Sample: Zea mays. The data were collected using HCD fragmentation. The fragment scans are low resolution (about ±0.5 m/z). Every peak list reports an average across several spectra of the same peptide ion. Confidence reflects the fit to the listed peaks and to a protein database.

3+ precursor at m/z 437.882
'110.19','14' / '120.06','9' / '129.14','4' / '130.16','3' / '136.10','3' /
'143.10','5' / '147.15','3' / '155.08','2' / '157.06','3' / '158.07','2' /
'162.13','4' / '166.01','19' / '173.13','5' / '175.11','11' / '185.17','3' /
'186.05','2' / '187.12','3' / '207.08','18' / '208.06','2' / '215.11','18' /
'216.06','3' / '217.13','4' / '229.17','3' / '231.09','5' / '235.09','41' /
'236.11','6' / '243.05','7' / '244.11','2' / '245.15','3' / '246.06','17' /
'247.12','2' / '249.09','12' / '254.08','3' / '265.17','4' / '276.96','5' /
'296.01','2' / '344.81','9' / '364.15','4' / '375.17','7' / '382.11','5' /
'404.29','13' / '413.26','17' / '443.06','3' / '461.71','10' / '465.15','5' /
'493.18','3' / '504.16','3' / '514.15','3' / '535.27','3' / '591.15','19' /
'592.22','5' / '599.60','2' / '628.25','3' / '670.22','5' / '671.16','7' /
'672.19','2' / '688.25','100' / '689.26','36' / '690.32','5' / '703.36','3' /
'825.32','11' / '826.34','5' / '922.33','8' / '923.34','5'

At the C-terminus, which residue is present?
R (arginine).

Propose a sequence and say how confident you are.
IEFPHPSEEAR
Estimated confidence: very strong, 99%
Could also be: none close

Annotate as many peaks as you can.
110.19 Imm-H, 120.06 Imm-F, 157.06 y1-18, 175.11 y1, 215.11 a2, 243.05 b2, 246.06 y2, 344.81 y6^2+, 375.17 y3, 404.29 y7-18^2+, 413.26 y7^2+, 461.71 y8^2+, 504.16 y4, 535.27 y9^2+, 591.15 y5, 592.22 y5 isotope, 670.22 y6-18, 688.25 y6, 689.26 y6 isotope, 825.32 y7, 826.34 y7 isotope, 922.33 y8, 923.34 y8 isotope

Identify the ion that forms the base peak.
Assignment for m/z 688.25: y6, i.e. the last 6 residues (PSEEAR), charge 1+.

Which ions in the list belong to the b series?
b2.

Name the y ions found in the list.
y1, y2, y3, y4, y5, y6, y7, y8 and y9.

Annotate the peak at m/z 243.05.
The identity of the m/z 243.05 peak is b2: the first 2 residues (IE), charge 1+.